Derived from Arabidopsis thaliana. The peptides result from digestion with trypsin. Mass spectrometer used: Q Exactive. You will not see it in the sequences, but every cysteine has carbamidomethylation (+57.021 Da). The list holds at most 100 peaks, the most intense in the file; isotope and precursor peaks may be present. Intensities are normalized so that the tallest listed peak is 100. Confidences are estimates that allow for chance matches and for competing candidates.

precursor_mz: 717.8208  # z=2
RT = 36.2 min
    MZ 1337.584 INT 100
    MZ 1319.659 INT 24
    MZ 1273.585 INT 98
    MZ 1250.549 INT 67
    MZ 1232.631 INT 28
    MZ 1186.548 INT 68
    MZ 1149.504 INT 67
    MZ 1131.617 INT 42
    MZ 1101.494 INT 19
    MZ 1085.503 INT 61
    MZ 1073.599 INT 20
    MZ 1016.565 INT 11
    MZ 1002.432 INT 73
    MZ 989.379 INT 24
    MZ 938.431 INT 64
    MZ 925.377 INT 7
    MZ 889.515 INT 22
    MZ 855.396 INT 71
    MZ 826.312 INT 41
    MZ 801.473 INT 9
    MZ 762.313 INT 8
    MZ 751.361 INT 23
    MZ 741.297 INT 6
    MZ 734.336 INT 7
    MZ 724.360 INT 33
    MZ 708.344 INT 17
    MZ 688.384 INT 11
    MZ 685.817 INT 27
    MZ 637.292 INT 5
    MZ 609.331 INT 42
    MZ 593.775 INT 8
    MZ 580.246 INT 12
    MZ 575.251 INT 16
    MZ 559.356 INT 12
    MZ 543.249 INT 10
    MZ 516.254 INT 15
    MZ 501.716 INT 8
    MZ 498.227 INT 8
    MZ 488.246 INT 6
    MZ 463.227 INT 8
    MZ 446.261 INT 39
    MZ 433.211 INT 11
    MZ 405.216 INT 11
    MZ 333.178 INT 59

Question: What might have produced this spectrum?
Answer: PSTFM(ox)MDYLADK (99%)

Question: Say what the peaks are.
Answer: 333.178 is y(3); 446.261 is y(4); 609.331 is y(5); 724.360 is y(6); 855.396 is y(7); 1002.432 is y(8); 501.716 is y(8)++; 1149.504 is y(9); 575.251 is y(9)++; 1250.549 is y(10); 1337.584 is y(11); 433.211 is b(4); 580.246 is b(5); 826.312 is b(7); 989.379 is b(8); 938.431 is y(8)-CH4SO; 1085.503 is y(9)-CH4SO; 1186.548 is y(10)-CH4SO; 1273.585 is y(11)-CH4SO; 762.313 is b(7)-CH4SO; 925.377 is b(8)-CH4SO; 405.216 is a(4); 685.817 is p-CH4SO++

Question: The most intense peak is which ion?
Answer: You are looking at y(11) at m/z 1337.584, which corresponds to the last 11 residues (STFMMDYLADK), charge 1+.

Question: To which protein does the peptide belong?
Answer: Phosphoglycolate phosphatase 1B, chloroplastic (PGLP1B, P0DKC4), residues 282 to 293 (other genes whose proteins hold it: 2).

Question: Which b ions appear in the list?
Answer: b4, b5, b7 and b8.

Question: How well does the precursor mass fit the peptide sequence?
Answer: Computed m/z 717.8176, giving +4.4 ppm error.